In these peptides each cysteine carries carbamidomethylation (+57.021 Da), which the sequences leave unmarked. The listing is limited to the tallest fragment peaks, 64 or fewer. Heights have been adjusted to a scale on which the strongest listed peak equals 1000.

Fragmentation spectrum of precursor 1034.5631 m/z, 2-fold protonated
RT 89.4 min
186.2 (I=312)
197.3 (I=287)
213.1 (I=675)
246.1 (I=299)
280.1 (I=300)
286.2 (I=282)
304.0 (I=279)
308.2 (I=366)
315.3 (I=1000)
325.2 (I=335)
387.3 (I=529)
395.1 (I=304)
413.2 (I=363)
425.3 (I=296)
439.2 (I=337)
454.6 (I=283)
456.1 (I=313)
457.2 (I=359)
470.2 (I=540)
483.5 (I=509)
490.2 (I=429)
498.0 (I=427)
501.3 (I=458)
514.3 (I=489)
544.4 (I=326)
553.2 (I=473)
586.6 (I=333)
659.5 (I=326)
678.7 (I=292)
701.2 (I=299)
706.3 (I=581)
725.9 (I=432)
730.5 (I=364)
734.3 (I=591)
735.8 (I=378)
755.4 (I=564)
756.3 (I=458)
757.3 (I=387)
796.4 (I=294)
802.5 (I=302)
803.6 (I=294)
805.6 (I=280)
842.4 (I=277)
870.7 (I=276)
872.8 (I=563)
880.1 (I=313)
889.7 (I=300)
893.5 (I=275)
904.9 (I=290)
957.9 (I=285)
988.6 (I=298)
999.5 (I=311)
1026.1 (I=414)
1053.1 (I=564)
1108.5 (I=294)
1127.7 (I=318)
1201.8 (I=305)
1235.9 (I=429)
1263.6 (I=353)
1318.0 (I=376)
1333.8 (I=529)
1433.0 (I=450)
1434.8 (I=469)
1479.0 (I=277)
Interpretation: LVRTEKITTPAGTFNTYR
Estimated confidence: 80%
Other possibilities: something else - 20%
Precursor neutral mass: 2067.112 Da
Assigned peaks:
ion	m/z
b2	213.1
b4	470.2
y4	553.2
y3	439.2
y10	1127.7

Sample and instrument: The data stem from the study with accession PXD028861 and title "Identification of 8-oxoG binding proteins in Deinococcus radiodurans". Taxonomy: Deinococcus radiodurans R1 = ATCC 13939 = DSM 20539. Sample conditions: strain: R1 (ATCC 13939); material: whole-cell lysate; genotype: wild type; treatment: 8-oxoG-modified RNA bait; medium: TGY; time: harvested at OD600 0.8; extract: RNA affinity pull-down eluate. Protease used: trypsin. Fragmentation by HCD. Fragments were measured at unit resolution, so match them within 0.5 m/z.